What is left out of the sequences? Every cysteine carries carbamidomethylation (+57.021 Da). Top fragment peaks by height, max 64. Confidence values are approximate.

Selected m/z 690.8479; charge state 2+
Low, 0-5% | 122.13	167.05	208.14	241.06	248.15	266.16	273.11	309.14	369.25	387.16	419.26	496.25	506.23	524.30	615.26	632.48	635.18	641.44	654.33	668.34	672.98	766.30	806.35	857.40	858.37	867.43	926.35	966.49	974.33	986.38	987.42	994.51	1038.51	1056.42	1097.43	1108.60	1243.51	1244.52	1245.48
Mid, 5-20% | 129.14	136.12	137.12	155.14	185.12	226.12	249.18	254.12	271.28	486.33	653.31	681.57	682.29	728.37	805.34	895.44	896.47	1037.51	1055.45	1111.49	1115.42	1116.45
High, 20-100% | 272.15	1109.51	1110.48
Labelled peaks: y1 +R[+10.0083] = 185.12, y2 +S = 272.15, y3 +D = 387.16, y4 +V = 486.33, y5 +E = 615.26, y6 +I = 728.37, y7 +E = 857.40, y8 +E = 986.38, y9 +E = 1115.42, y10++ +R[+10.0083] = 641.44, b2 +VR[+10.0083] = 266.16, b4 +EE = 524.30, b5 +E = 653.31, b6 +I = 766.30, b7 +E = 895.44, b8 +V = 994.51, b9 +D = 1109.51, y1-H2O = 167.05, y2-H2O = 254.12, y3-H2O = 369.25, y9-H2O = 1097.43, b2-H2O = 248.15, b2-NH3 = 249.18, b4-H2O = 506.23, a4 = 496.25, a7 = 867.43, a8 = 966.49, b5 M+1 = 654.33, y7 M+1 = 858.37, b7 M+1 = 896.47, b9 M+1 = 1110.48, y9 M+1 = 1116.45
Putative IDs:
1. VR[+10.0083]EEEIEVDSR[+10.0083]: 99%
Mods: a heavy SILAC label on R2 and a heavy SILAC label on R11
Calculated mass: 1379.6796 Da
Precursor error: +1.2 ppm
Matched intensity: 70%
Bonds covered: 10 of 10

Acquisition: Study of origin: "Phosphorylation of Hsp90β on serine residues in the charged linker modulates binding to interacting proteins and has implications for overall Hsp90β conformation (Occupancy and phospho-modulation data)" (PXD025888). Organism: Homo sapiens. Recorded on Orbitrap Fusion. Fragments were measured at unit resolution, so match them within 0.5 m/z.